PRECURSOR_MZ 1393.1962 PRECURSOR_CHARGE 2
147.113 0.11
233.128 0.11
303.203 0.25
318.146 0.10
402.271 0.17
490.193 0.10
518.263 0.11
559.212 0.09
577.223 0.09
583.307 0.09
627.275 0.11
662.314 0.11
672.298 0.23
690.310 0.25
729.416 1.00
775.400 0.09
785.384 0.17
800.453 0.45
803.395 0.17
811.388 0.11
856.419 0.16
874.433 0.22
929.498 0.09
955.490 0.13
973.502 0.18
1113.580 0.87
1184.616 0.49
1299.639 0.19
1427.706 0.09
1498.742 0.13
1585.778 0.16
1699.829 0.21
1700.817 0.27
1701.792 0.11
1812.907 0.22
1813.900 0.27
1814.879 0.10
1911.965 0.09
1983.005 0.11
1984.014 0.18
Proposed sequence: GDGPYSLIAVINSAQDAPSEAPTEVGVK
Assignment confidence: high
Other contenders: n/a
Theoretical neutral mass: 2784.3818 Da | Mass error: -1.4 ppm | Intensity explained: 89% | Bonds covered: 19 of 27 | Protein: Contactin-1 (CNTN1, G1SX46) | Taxon: Oryctolagus cuniculus | Observed mass: 2784.378 Da | Order taken from the database: G1-Y5, P18-S19, P22-E24, G26-V27
Fragment annotation: 147.113 is y1, 303.203 is y3, 402.271 is y4, 729.416 is y7, 800.453 is y8, 929.498 is y9, 1113.580 is y11, 1184.616 is y12, 1299.639 is y13, 1427.706 is y14, 1498.742 is y15, 1585.778 is y16, 1699.829 is y17, 1812.907 is y18, 1911.965 is y19, 1983.005 is y20, 490.193 is b5, 577.223 is b6, 690.310 is b7, 803.395 is b8, 874.433 is b9, 973.502 is b10, 559.212 is b6-H2O, 672.298 is b7-H2O, 785.384 is b8-H2O, 856.419 is b9-H2O, 955.490 is b10-H2O, 662.314 is a7, 775.400 is a8, 318.146 is internal GPY, 583.307 is internal PTEVGV, 1813.900 is y18 isotope, 1984.014 is y20 isotope

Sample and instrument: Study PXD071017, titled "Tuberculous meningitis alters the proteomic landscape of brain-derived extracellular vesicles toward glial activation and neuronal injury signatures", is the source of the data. Species: Oryctolagus cuniculus. Enzyme: trypsin. These spectra were measured on Orbitrap Exploris 240.